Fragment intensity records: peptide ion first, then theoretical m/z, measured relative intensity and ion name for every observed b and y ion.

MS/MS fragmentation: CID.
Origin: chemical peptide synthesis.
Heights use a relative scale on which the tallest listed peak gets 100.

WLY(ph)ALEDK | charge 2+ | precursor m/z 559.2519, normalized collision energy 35
262.1397 [12.0] y2
300.1707 [13.0] b2
391.1823 [5.0] y3
504.2664 [3.0] y4
543.2003 [7.0] b3
575.3035 [10.0] y5
614.2374 [3.0] b4
727.3215 [3.0] b5
818.3332 [100.0] y6
856.3641 [9.0] b6
931.4172 [17.0] y7
971.3911 [4.0] b7

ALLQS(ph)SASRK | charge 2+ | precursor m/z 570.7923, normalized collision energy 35
185.1284 [19.0] b2
298.2125 [26.0] b3
303.2139 [7.0] y2
358.1604 [1.0] y6 2+
390.2459 [17.0] y3
422.1896 [6.0] y7 2+
426.2711 [14.0] b4
461.2831 [16.0] y4
478.7317 [100.0] y8 2+
497.7395 [1.0] b9 2+
535.2737 [20.0] y9 2+
548.3151 [79.0] y5
715.3134 [36.0] y6
751.3386 [3.0] b7
843.3720 [12.0] y7
956.4561 [12.0] y8
994.4717 [19.0] b9

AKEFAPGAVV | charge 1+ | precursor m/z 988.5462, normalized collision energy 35
442.2660 [42.0] y5
476.2504 [3.0] b4
513.3031 [11.0] y6
547.2875 [23.0] b5
644.3402 [2.0] b6
660.3715 [2.0] y7
701.3617 [4.0] b7
772.3988 [37.0] b8
789.4141 [1.0] y8
871.4672 [100.0] b9

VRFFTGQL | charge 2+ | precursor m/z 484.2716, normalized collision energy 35
256.1768 [17.0] b2
260.1605 [5.0] y2
317.1819 [12.0] y3
354.6950 [3.0] b6 2+
403.2452 [3.0] b3
418.2296 [100.0] y4
434.7374 [1.0] y7 2+
550.3137 [29.0] b4
565.2980 [2.0] y5
651.3613 [40.0] b5
708.3828 [14.0] b6
712.3665 [20.0] y6
836.4413 [58.0] b7

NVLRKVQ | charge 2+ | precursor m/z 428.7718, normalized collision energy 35
147.0764 [26.7] y1
214.1186 [20.0] b2
246.1448 [20.0] y2
322.2161 [46.7] y5 2+
327.2027 [13.3] b3
355.7372 [20.0] b6 2+
371.7503 [6.7] y6 2+
374.2398 [6.7] y3
483.3038 [13.3] b4
611.3987 [33.3] b5
643.4250 [80.0] y5
710.4672 [100.0] b6

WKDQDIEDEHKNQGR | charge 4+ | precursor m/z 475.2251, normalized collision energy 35
158.0944 [2.0] b2 2+
175.1190 [2.0] y1
201.4505 [4.0] y5 3+
215.6079 [3.0] b3 2+
232.1404 [2.0] y2
247.1368 [2.0] y6 3+
290.1510 [2.0] y7 3+
301.6721 [4.0] y5 2+
315.1815 [2.0] b2
328.4933 [16.0] y8 3+
337.1506 [10.0] b5 2+
360.1990 [5.0] y3
370.2015 [18.0] y6 2+
371.5075 [15.0] y9 3+
393.6927 [11.0] b6 2+
409.2022 [51.0] y10 3+
430.2085 [3.0] b3
432.8546 [2.0] b10 3+
434.7228 [25.0] y7 2+
447.5445 [11.0] y11 3+
458.2140 [14.0] b7 2+
490.2307 [4.0] y12 3+
492.2363 [30.0] y8 2+
513.5672 [2.0] b12 3+
515.7274 [3.0] b8 2+
528.5730 [42.0] y13 3+
556.7576 [100.0] y9 2+
558.2671 [10.0] b4
571.2713 [49.0] y14 3+
575.2606 [24.0] b14 3+
580.2487 [2.0] b9 2+
602.3369 [4.0] y5
613.2996 [36.0] y10 2+
648.7782 [8.0] b10 2+
670.8131 [21.0] y11 2+
673.2940 [26.0] b5
739.3958 [1.0] y6
769.8472 [3.0] b12 2+
786.3781 [3.0] b6
792.3558 [2.0] y13 2+

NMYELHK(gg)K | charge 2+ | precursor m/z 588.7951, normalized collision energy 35
246.0907 [17.0] b2
320.2005 [3.0] y4 2+
384.7218 [2.0] y5 2+
389.2507 [52.0] y2
394.6734 [2.0] b6 2+
409.1540 [39.0] b3
466.2534 [64.0] y6 2+
515.7424 [3.0] b7 2+
526.3096 [62.0] y3
531.7737 [67.0] y7 2+
538.1966 [21.0] b4
639.3937 [44.0] y4
651.2807 [8.0] b5
768.4363 [59.0] y5
788.3396 [30.0] b6
931.4996 [100.0] y6
1030.4774 [17.0] b7
1062.5400 [3.0] y7

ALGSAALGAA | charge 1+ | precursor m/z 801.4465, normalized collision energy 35
331.1976 [2.1] y4
400.2191 [3.2] b5
402.2347 [4.3] y5
471.2562 [18.1] b6
473.2718 [3.2] y6
560.3038 [3.2] y7
584.3402 [48.9] b7
617.3253 [11.7] y8
641.3617 [26.6] b8
712.3988 [100.0] b9

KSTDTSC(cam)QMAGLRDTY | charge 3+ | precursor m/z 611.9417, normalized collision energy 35
182.0812 [10.0] y1
283.1288 [3.0] y2
310.6479 [4.0] b6 2+
317.1819 [1.0] b3
362.6848 [6.0] y6 2+
390.6633 [2.0] b7 2+
398.1558 [20.0] y3
432.2089 [4.0] b4
454.6925 [14.0] b8 2+
463.7237 [6.0] y8 2+
520.2128 [62.0] b9 2+
527.7529 [5.0] y9 2+
533.2566 [23.0] b5
554.2569 [35.0] y4
555.7313 [76.0] b10 2+
584.2421 [27.0] b11 2+
607.7682 [2.0] y10 2+
620.2886 [3.0] b6
640.7841 [12.0] b12 2+
651.2843 [4.0] y11 2+
667.3409 [18.0] y5
701.8081 [5.0] y12 2+
718.8347 [29.0] b13 2+
724.3624 [88.0] y6
759.3216 [1.0] y13 2+
776.3481 [17.0] b14 2+
780.3193 [9.0] b7
795.3995 [42.0] y7
809.8455 [3.0] y14 2+
826.8720 [100.0] b15 2+
853.3615 [6.0] y15 2+
908.3778 [11.0] b8
926.4400 [13.0] y8
1039.4183 [7.0] b9
1054.4987 [1.0] y9
1110.4554 [3.0] b10

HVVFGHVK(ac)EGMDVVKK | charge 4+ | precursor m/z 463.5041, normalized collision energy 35
147.1128 [4.0] y1
187.6417 [7.0] y3 2+
237.1346 [43.0] b2
242.1394 [4.0] b4 2+
270.6501 [2.0] b5 2+
275.2078 [9.0] y2
294.6894 [10.0] y5 2+
316.1801 [2.0] b8 3+
336.2030 [4.0] b3
339.1795 [18.0] b6 2+
359.1943 [6.0] b9 3+
360.2097 [5.0] y6 2+
374.2762 [45.0] y3
378.2014 [46.0] b10 3+
388.7137 [18.0] b7 2+
392.2215 [13.0] y10 3+
437.9078 [7.0] y11 3+
453.2417 [4.0] y8 2+
473.3446 [31.0] y4
483.2714 [2.0] b4
505.9378 [9.0] y13 3+
526.2695 [1.0] b14 3+
538.2878 [38.0] b9 2+
538.9606 [86.0] y14 3+
540.2929 [11.0] b5
566.7985 [78.0] b10 2+
568.9678 [3.0] b15 3+
571.9834 [15.0] y15 3+
587.8287 [12.0] y10 2+
588.3715 [65.0] y5
632.3188 [22.0] b11 2+
656.3581 [4.0] y11 2+
677.3518 [6.0] b6
684.8688 [15.0] y12 2+
689.8323 [100.0] b12 2+
719.4120 [2.0] y6
739.3665 [12.0] b13 2+
758.4030 [25.0] y13 2+
776.4335 [6.0] y7
788.9007 [4.0] b14 2+
807.9373 [2.0] y14 2+
905.4761 [1.0] y8
946.5258 [2.0] b8

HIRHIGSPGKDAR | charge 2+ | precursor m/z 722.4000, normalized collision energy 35
246.1561 [40.0] y2
251.1503 [1.0] b2
361.1830 [2.0] y3
407.2514 [4.0] b3
542.3121 [3.0] b10 2+
597.3286 [4.0] y11 2+
599.8256 [2.0] b11 2+
635.3442 [3.0] b12 2+
643.3522 [8.0] y6
653.8705 [4.0] y12 2+
657.3943 [5.0] b5
714.4158 [8.0] b6
730.3842 [1.0] y7
787.4057 [6.0] y8
801.4478 [2.0] b7
898.5006 [1.0] b8
900.4897 [5.0] y9
1037.5487 [16.0] y10
1083.6171 [3.0] b10
1198.6439 [100.0] b11
1269.6810 [5.0] b12

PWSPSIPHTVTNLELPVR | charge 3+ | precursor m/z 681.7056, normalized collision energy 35
274.1874 [2.0] y2
284.1393 [28.0] b2
371.1714 [22.0] b3
451.7296 [5.0] b8 2+
484.3242 [15.0] y4
502.2534 [4.0] b9 2+
551.7877 [4.0] b10 2+
555.2562 [1.0] b5
571.3324 [1.0] y10 2+
602.3115 [3.0] b11 2+
613.3668 [12.0] y5
639.8619 [3.0] y11 2+
659.3329 [3.0] b12 2+
668.3402 [7.0] b6
688.3882 [11.0] y12 2+
715.8750 [4.0] b13 2+
726.4509 [4.0] y6
744.9303 [4.0] y13 2+
765.3930 [1.0] b7
780.3963 [7.0] b14 2+
788.4463 [4.0] y14 2+
836.9727 [55.0] y15 2+
840.4938 [6.0] y7
880.4887 [100.0] y16 2+
902.4519 [4.0] b8
934.9989 [2.0] b17 2+
941.5414 [18.0] y8
973.5283 [6.0] y17 2+
1040.6099 [5.0] y9
1141.6576 [5.0] y10
1278.7164 [1.0] y11
1375.7692 [6.0] y12

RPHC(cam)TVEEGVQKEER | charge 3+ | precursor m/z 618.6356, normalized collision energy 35
175.1190 [4.8] y1
254.1611 [57.1] b2
304.1616 [100.0] y2
326.6528 [19.0] b5 2+
345.1825 [9.5] y5 2+
376.1870 [4.8] b6 2+
391.2201 [19.0] b3
394.7167 [14.3] y6 2+
423.2274 [71.4] y7 2+
433.2041 [42.8] y3
440.7083 [14.3] b7 2+
487.7487 [19.0] y8 2+
505.2296 [23.8] b8 2+
533.7404 [71.4] b9 2+
551.2507 [33.3] b4
552.2700 [61.9] y9 2+
561.2991 [85.7] y4
583.2746 [76.2] b10 2+
601.8042 [38.1] y10 2+
647.3038 [23.8] b11 2+
652.2984 [9.5] b5
689.3577 [100.0] y5
711.3513 [19.0] b12 2+
732.3434 [23.8] y12 2+
751.3668 [42.8] b6
775.8726 [95.2] b13 2+
788.4261 [23.8] y6
800.8729 [4.8] y13 2+
840.3939 [47.6] b14 2+
845.4476 [38.1] y7
849.3992 [33.3] y14 2+
880.4094 [57.1] b7
974.4902 [42.8] y8
1009.4520 [42.8] b8
1066.4735 [14.3] b9
1103.5327 [23.8] y9
1165.5419 [19.0] b10

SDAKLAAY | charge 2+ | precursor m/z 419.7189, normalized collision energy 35
182.0812 [58.0] y1
203.0663 [35.0] b2
253.1183 [23.0] y2
274.1034 [6.0] b3
324.1554 [3.0] y3
329.1819 [4.0] b7 2+
402.1983 [6.0] b4
437.2395 [5.0] y4
515.2824 [5.0] b5
565.3344 [14.0] y5
586.3195 [27.0] b6
636.3715 [78.0] y6
657.3566 [100.0] b7
751.3985 [3.0] y7